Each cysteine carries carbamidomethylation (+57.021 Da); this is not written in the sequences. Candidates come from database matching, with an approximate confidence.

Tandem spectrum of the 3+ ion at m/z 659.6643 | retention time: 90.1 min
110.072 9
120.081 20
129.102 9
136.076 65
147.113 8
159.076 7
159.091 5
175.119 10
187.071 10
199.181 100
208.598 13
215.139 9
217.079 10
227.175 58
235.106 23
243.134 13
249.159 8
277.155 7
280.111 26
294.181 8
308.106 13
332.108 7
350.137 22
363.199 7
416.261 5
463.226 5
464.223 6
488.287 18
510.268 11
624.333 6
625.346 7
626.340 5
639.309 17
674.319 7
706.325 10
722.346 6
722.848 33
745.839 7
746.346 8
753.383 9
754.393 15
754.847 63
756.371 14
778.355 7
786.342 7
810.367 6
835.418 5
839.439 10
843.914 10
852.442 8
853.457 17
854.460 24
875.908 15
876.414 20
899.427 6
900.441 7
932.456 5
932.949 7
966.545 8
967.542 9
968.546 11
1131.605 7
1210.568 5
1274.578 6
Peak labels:
175.12  y1+ +R
363.20  y3+ +TS
510.27  y4+ +F
639.31  y5+ +E
786.34  y6+ +M[Oxidation]
899.43  y7+ +L
1274.58  y10+ +DLM[Oxidation]
706.33  y11++ +H
754.85  y12++ +P
875.91  y14++ +LE
932.46  y15++ +L
227.18  b2+ +LL
722.35  y6-CH4SO+
674.32  y11-CH4SO++
722.85  y12-CH4SO++
745.84  y12-H2O++
810.37  y13-H2O++
843.91  y14-CH4SO++
199.18  a2+
110.07  immonium H
120.08  immonium F
746.35  y12-H2O++ isotope
876.41  y14++ isotope
Peptide matches: {"LLLEPHDLM[Oxidation]LM[Oxidation]EFTSR": "secure, 99%"}
Molecular formula: C87H141N21O27S2
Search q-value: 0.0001
Precursor neutral mass: 1975.971 Da
Order taken from the database: L3-E4, D7-M9, T14-S15

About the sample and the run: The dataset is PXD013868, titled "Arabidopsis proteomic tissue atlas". Origin (species): Arabidopsis thaliana. The sample: strain: Columbia-0; genotype: wild type. Cleaved with trypsin. For these measurements the instrument was Q Exactive HF and fragmentation was done by HCD.